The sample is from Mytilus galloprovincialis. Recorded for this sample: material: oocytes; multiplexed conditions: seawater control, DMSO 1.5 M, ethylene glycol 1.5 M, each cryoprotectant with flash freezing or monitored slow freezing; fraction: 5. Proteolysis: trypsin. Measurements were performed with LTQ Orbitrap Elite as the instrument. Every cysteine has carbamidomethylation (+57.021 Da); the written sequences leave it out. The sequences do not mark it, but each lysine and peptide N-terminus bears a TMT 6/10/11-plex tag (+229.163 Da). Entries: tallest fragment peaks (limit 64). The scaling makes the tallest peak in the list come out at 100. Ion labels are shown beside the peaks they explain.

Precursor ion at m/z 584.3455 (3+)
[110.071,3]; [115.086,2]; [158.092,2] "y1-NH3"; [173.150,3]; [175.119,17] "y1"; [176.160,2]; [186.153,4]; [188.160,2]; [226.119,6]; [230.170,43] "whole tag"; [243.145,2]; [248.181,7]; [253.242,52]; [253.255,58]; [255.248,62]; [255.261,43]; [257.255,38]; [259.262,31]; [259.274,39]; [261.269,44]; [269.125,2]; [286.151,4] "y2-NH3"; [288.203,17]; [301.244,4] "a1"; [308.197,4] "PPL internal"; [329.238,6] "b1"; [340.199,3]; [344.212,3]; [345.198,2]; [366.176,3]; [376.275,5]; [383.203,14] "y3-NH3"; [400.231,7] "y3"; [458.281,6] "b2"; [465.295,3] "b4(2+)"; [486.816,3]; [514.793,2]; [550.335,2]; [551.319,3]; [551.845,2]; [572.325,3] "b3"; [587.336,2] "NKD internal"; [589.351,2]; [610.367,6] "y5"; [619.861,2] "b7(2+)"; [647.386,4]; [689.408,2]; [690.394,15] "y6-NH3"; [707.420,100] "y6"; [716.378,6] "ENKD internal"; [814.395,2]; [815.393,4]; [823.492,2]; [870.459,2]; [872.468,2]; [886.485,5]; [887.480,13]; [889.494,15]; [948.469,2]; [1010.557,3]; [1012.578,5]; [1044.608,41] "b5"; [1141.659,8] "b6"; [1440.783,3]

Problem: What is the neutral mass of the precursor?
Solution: The expression (m/z − 1.00728) × 3 evaluates to 1750.015 Da.

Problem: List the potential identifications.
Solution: {"VENKDPPLPQR": "99%"}

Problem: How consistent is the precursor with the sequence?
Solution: The theoretical m/z is 584.3454, which gives an error of +0.2 ppm.

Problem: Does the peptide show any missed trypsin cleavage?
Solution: The missed-cleavage count is 1, with no cut after K4.

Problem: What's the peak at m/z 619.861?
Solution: Identity of m/z 619.861: b7(2+) - the first 7 residues (VENKDPP), charge 2+.